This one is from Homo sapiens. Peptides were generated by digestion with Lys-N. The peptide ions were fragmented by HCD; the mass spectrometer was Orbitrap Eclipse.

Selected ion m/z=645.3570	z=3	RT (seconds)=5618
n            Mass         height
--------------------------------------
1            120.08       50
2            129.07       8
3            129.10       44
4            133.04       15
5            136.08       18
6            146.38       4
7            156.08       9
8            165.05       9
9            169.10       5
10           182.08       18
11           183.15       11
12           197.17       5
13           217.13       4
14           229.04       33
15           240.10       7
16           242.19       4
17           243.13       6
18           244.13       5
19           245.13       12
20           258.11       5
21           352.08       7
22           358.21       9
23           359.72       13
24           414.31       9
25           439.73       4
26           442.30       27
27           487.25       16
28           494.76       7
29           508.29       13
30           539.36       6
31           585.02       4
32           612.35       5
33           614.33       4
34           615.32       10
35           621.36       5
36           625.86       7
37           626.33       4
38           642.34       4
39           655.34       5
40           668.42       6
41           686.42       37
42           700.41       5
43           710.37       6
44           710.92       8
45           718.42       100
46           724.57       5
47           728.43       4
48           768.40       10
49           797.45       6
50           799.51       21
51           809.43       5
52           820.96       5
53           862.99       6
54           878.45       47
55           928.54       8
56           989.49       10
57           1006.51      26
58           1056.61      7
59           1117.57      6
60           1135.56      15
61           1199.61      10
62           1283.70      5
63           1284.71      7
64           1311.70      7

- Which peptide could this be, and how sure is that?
  KITVPFLEQC[Carbamidomethyl]PIRGLY - confident

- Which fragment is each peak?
    120.08 imm. F
  133.04 imm. C(cam)
  136.08 imm. Y
  182.08 y1
  217.13 int PF-CO
  240.10 int EQ-H2O
  242.19 b2
  243.13 int LE
  245.13 int PF
  258.11 int EQ
  358.21 int PFL
  359.72 y6²⁺
  414.31 a4
  439.73 y7²⁺
  442.30 b4
  487.25 int PFLE
  508.29 y4
  539.36 b5
  615.32 int PFLEQ
  621.36 y5
  668.42 b6-H2O
  686.42 b6
  718.42 y6
  799.51 b7
  878.45 y7
  928.54 b8
  989.49 y8-NH3
  1006.51 y8
  1056.61 b9
  1117.57 y9-H2O
  1135.56 y9
  1199.61 b10-NH3

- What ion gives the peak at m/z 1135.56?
  m/z 1135.56 is assigned as y9, that is, the last 9 residues (EQCPIRGLY), charge 1+.

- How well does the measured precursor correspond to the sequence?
  Expected m/z 645.3571; deviation -0.2 ppm.

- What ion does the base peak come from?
  You are looking at y6 at m/z 718.42, which corresponds to the last 6 residues (PIRGLY), charge 1+.